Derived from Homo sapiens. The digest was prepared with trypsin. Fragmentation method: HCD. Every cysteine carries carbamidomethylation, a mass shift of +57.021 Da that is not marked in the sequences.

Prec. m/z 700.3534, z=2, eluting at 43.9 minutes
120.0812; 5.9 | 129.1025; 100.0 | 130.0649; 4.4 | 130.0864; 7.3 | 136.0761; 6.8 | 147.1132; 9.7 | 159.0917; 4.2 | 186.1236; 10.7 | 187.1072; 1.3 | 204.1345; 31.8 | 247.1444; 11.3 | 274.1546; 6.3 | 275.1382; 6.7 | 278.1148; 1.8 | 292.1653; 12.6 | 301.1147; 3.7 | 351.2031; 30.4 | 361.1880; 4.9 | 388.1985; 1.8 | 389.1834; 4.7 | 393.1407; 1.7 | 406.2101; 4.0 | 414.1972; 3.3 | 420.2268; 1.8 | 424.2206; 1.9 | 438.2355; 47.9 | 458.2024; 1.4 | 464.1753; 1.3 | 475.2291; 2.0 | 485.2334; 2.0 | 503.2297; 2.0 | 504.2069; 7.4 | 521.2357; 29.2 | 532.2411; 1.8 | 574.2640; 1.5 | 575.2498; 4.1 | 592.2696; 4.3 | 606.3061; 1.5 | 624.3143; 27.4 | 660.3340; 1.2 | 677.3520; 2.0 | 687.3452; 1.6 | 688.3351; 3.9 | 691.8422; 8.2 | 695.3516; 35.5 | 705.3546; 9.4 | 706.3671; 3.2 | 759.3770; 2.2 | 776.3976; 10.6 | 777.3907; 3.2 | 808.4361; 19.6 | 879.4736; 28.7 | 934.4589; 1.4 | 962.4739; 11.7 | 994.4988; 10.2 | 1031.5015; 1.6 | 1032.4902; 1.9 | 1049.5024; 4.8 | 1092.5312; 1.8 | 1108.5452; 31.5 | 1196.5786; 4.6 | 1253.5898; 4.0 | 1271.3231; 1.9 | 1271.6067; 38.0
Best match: KYNDALAWSFGK - 99%
Precursor error: -0.7 ppm; Protein: Disintegrin and metalloproteinase domain-containing protein 30 (ADAM30, Q9UKF2); Location: 300-311; Species: Homo sapiens; Observed mass: 1398.692 Da; Order not fixed by the main ion series: none
Identified fragments: 147.1132 (y1) | 204.1345 (y2) | 351.2031 (y3) | 438.2355 (y4) | 624.3143 (y5) | 695.3516 (y6) | 808.4361 (y7) | 879.4736 (y8) | 994.4988 (y9) | 1108.5452 (y10) | 1271.6067 (y11) | 292.1653 (b2) | 406.2101 (b3) | 521.2357 (b4) | 592.2696 (b5) | 705.3546 (b6) | 776.3976 (b7) | 962.4739 (b8) | 1049.5024 (b9) | 1196.5786 (b10) | 1253.5898 (b11) | 129.1025 (y1-H2O) | 130.0864 (y1-NH3) | 186.1236 (y2-H2O) | 187.1072 (y2-NH3) | 420.2268 (y4-H2O) | 606.3061 (y5-H2O) | 274.1546 (b2-H2O) | 275.1382 (b2-NH3) | 388.1985 (b3-H2O) | 389.1834 (b3-NH3) | 503.2297 (b4-H2O) | 504.2069 (b4-NH3) | 574.2640 (b5-H2O) | 575.2498 (b5-NH3) | 687.3452 (b6-H2O) | 688.3351 (b6-NH3) | 1031.5015 (b9-H2O) | 691.8422 (p-NH3++) | 278.1148 (int YN) | 301.1147 (int NDA) | 393.1407 (int YND) | 414.1972 (int NDAL) | 464.1753 (int YNDA) | 120.0812 (imm. F) | 136.0761 (imm. Y) | 159.0917 (imm. W)